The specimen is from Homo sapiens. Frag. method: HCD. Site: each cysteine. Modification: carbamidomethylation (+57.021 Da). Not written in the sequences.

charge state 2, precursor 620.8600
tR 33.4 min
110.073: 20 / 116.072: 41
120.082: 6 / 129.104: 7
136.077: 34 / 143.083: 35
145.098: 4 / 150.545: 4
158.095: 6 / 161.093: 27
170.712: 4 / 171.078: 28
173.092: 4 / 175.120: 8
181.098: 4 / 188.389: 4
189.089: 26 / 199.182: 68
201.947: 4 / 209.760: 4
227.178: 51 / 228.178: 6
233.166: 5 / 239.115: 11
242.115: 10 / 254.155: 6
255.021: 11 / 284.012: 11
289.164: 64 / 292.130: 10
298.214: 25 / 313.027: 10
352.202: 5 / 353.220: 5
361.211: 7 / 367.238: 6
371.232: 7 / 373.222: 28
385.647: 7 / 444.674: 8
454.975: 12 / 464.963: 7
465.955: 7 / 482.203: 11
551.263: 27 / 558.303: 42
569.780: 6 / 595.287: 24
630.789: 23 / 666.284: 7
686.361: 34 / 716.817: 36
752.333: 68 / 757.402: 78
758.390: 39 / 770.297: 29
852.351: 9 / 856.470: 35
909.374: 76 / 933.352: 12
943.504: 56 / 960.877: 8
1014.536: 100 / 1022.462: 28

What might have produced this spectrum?
ILASVAQGQPTR (prob. 0.99)

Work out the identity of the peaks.
1014.536	y10
757.402	y7
199.182	a2
943.504	y9
227.178	b2
558.303	y5
856.470	y8
686.361	y6
373.222	y3
298.214	b3
175.120	y1
371.232	int(LASV)
367.238	b4-H2O
158.095	y1-NH3